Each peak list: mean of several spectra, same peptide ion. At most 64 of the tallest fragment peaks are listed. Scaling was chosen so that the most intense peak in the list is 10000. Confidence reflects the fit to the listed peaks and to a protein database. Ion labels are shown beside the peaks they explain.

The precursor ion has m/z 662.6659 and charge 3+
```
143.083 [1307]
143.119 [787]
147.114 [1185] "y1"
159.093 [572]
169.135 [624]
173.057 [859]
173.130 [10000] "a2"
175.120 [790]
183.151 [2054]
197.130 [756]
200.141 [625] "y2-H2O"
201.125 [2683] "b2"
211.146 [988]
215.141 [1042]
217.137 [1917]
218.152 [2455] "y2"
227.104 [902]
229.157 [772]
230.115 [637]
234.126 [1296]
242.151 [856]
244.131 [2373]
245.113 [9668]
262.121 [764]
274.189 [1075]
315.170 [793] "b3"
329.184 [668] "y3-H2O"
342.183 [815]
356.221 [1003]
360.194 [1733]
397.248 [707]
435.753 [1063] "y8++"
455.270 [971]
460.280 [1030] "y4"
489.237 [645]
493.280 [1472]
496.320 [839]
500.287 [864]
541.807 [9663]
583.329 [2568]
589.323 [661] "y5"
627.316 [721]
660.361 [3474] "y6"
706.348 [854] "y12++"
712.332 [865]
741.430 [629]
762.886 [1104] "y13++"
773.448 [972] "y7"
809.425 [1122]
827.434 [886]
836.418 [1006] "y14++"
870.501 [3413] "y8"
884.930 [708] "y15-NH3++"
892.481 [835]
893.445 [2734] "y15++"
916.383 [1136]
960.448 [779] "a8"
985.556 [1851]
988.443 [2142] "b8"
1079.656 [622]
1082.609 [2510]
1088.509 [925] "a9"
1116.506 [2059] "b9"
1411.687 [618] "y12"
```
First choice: SLNFLDFEQPIAELEAK, carrying a sodium ion in place of a proton (+21.982 Da) at an undetermined site
Estimated confidence: high
From protein: Acetyl-coenzyme A carboxylase carboxyl transferase subunit alpha (accA, P0ABD5); Residues: 2-18; Protein's organism: Escherichia coli

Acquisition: Material from Escherichia coli was analysed. Fragmentation: HCD.